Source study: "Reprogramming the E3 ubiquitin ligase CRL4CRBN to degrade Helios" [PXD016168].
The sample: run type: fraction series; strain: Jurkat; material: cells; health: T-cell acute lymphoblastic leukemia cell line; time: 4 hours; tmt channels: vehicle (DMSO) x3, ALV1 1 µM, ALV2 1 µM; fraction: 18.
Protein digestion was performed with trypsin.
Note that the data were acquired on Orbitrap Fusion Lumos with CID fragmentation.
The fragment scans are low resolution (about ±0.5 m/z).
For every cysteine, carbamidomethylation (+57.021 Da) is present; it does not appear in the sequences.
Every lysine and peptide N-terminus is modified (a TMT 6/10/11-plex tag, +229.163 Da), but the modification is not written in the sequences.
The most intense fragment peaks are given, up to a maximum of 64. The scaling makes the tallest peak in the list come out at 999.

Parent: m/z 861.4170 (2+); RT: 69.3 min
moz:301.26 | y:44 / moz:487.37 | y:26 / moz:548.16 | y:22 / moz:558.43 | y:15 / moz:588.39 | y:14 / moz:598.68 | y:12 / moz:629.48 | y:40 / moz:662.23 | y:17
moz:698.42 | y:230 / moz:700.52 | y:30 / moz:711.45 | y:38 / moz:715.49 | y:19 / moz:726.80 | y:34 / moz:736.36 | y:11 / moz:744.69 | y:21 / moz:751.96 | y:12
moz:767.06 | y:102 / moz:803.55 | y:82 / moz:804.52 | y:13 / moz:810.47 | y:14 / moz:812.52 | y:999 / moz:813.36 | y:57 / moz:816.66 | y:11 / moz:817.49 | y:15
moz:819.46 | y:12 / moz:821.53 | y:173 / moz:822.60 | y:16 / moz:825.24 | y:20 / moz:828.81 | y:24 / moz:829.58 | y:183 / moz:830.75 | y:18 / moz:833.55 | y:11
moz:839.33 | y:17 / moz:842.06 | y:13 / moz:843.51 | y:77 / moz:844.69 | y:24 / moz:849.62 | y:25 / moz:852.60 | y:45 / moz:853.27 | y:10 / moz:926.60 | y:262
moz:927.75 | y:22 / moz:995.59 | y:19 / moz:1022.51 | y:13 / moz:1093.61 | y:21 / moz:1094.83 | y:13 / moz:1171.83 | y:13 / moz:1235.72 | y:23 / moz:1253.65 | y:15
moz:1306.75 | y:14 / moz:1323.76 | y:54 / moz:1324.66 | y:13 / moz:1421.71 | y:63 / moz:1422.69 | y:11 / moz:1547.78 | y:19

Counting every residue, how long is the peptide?
It has 14 residues.

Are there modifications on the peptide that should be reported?
Yes, phosphorylation on S5.

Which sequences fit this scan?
{"APACS(ph)PEAAAAQLR": "high"}

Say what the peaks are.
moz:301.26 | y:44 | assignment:b1 / moz:487.37 | y:26 | assignment:y4 / moz:548.16 | y:22 | assignment:n/a / moz:558.43 | y:15 | assignment:y5 / moz:588.39 | y:14 | assignment:n/a / moz:598.68 | y:12 | assignment:n/a / moz:629.48 | y:40 | assignment:n/a / moz:662.23 | y:17 | assignment:n/a
moz:698.42 | y:230 | assignment:b5-H3PO4 / moz:700.52 | y:30 | assignment:y7 / moz:711.45 | y:38 | assignment:y13²⁺ / moz:715.49 | y:19 | assignment:n/a / moz:726.80 | y:34 | assignment:n/a / moz:736.36 | y:11 | assignment:n/a / moz:744.69 | y:21 | assignment:n/a / moz:751.96 | y:12 | assignment:n/a
moz:767.06 | y:102 | assignment:n/a / moz:803.55 | y:82 | assignment:n/a / moz:804.52 | y:13 | assignment:n/a / moz:810.47 | y:14 | assignment:n/a / moz:812.52 | y:999 | assignment:parent-H3PO4²⁺ / moz:813.36 | y:57 | assignment:n/a / moz:816.66 | y:11 | assignment:n/a / moz:817.49 | y:15 | assignment:n/a
moz:819.46 | y:12 | assignment:n/a / moz:821.53 | y:173 | assignment:n/a / moz:822.60 | y:16 | assignment:n/a / moz:825.24 | y:20 | assignment:n/a / moz:828.81 | y:24 | assignment:n/a / moz:829.58 | y:183 | assignment:y8 / moz:830.75 | y:18 | assignment:y8+i / moz:833.55 | y:11 | assignment:n/a
moz:839.33 | y:17 | assignment:n/a / moz:842.06 | y:13 | assignment:n/a / moz:843.51 | y:77 | assignment:n/a / moz:844.69 | y:24 | assignment:n/a / moz:849.62 | y:25 | assignment:n/a / moz:852.60 | y:45 | assignment:parent-H2O²⁺ / moz:853.27 | y:10 | assignment:n/a / moz:926.60 | y:262 | assignment:y9
moz:927.75 | y:22 | assignment:y9+i / moz:995.59 | y:19 | assignment:n/a / moz:1022.51 | y:13 | assignment:b7 / moz:1093.61 | y:21 | assignment:n/a / moz:1094.83 | y:13 | assignment:n/a / moz:1171.83 | y:13 | assignment:n/a / moz:1235.72 | y:23 | assignment:b10 / moz:1253.65 | y:15 | assignment:n/a
moz:1306.75 | y:14 | assignment:n/a / moz:1323.76 | y:54 | assignment:y13-H3PO4 / moz:1324.66 | y:13 | assignment:n/a / moz:1421.71 | y:63 | assignment:y13 / moz:1422.69 | y:11 | assignment:y13+i / moz:1547.78 | y:19 | assignment:b13

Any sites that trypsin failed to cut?
Zero.

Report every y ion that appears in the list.
y4, y5, y7, y8, y9 and y13.

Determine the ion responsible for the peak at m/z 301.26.
The peak at m/z 301.26 is b1: the first residue (A), charge 1+.